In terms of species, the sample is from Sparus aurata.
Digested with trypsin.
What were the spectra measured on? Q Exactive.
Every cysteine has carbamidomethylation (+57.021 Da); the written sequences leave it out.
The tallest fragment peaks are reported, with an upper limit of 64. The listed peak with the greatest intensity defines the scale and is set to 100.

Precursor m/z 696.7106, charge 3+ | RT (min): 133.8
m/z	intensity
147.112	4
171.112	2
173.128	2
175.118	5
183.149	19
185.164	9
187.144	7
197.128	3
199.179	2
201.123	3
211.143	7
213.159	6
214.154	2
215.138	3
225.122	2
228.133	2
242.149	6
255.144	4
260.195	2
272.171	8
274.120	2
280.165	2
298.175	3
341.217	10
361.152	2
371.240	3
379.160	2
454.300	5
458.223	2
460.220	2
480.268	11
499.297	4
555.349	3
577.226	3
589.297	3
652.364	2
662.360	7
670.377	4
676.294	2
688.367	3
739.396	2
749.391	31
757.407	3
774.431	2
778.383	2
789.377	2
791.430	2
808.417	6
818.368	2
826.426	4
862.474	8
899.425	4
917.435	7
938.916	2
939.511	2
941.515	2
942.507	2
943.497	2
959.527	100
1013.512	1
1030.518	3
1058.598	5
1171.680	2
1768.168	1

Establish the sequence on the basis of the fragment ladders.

At charge 3+, a precursor m/z of 696.7106 gives a neutral mass of 2087.110 Da.

y ions: C-terminus first, starting mass water plus a proton (19.018):
y1 175.118: +156.100 = R
y2 272.171: +97.053 = P
y3 371.240: +99.069 = V
y4 499.297: +128.057 = Q
y5 662.360: +163.063 = Y
y6 749.391: +87.031 = S
y7 862.474: +113.083 = L/I
y8 959.527: +97.053 = P
y9 1058.598: +99.071 = V
y10 1171.680: +113.082 = L/I
Beyond the last y ion, up to the whole peptide (MH+): 916.44 = a gap (residues unknown)

b series, read from the N-terminus, starting from a proton (1.007):
b2 213.159: +212.152 = possibly L/I + V
b3 341.217: +128.058 = Q
b4 454.300: +113.083 = L/I
b5 555.349: +101.049 = T
b6 670.377: +115.028 = D
b7 757.407: +87.030 = S
b8 917.435: +160.028 = C(+57.02)
b9 1030.518: +113.083 = L/I

These singly charged ions give only part of the sequence: (212.152 Da)QLTDSCLVPLSYQVPR. I and L are not distinguished.

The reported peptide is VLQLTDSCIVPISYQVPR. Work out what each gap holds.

212.152 = VL (calculated 212.152)
The whole peptide comes to 2087.109 Da, against 2087.110 measured.

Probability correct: 99%
Peak assignments: 173.13 = int. IS-CO; 175.12 = y1; 183.15 = int. PI-CO; 185.16 = a2; 187.14 = int. LT-CO; 197.13 = int. VP; 201.12 = int. IS; 211.14 = int. PI; 213.16 = b2; 214.15 = int. LQ-CO; 215.14 = int. LT; 228.13 = int. QV; 242.15 = int. LQ; 255.14 = y2-NH3; 272.17 = y2; 274.12 = int. CI; 280.17 = int. PIS-H2O; 298.18 = int. PIS; 341.22 = b3; 361.15 = int. SCI; 371.24 = y3; 379.16 = int. SYQ; 454.30 = b4; 458.22 = int. QLTD; 460.22 = int. SCIV; 480.27 = y8(2+); 499.30 = y4; 555.35 = b5; 589.30 = int. PISYQ; 652.36 = b6-H2O; 662.36 = y5; 670.38 = b6; 688.37 = int. PISYQV; 739.40 = b7-H2O; 749.39 = y6; 757.41 = b7; 862.47 = y7; 899.43 = b8-H2O; 917.44 = b8; 941.52 = y8-H2O; 942.51 = y8-NH3; 959.53 = y8; 1030.52 = b9; 1058.60 = y9; 1171.68 = y10